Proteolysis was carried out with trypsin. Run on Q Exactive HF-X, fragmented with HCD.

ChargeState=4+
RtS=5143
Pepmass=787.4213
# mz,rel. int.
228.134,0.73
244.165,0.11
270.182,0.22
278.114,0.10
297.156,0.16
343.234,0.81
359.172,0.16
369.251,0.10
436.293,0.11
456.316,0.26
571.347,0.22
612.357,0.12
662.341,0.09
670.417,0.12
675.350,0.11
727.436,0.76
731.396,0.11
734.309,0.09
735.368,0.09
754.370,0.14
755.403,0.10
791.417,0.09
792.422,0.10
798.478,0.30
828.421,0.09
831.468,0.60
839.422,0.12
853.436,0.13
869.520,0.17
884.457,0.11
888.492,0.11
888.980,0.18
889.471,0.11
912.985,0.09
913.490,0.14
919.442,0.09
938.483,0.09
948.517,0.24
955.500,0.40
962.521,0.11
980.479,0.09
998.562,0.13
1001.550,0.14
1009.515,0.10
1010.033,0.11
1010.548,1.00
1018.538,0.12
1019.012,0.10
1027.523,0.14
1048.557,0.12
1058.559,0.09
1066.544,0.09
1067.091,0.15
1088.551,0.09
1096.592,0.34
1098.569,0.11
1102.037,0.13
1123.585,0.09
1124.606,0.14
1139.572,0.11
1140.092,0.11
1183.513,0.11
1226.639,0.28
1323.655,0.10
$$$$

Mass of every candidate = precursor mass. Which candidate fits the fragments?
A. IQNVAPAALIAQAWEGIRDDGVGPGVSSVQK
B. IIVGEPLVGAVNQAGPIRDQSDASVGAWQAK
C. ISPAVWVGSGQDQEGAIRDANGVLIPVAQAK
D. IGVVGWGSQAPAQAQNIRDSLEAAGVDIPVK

D, IGVVGWGSQAPAQAQNIRDSLEAAGVDIPVK. b and y ions matched in the spectrum: 0 for A, 1 for B, 0 for C and 20 for D.

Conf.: 99%
Peak annotations: 343.23 is y3 | 727.44 is y7 | 228.13 is NI internal | 955.50 is b10 | 1096.59 is y21++ | 798.48 is y8 | 456.32 is y4 | 948.52 is y18++ | 571.35 is y5 | 270.18 is b3 | 869.52 is y9 | 297.16 is QAP internal | 913.49 is y17++ isotope | 998.56 is y10 | 612.36 is b6 | 670.42 is y6 | 1018.54 is b20++ | 731.40 is y21+++ | 884.46 is b9 | 1139.57 is b22++ | 369.25 is b4 | 1009.52 is b20-H2O++ | 912.99 is y17++ | 1066.54 is b21-NH3++ | 1123.59 is b12 | 938.48 is b10-NH3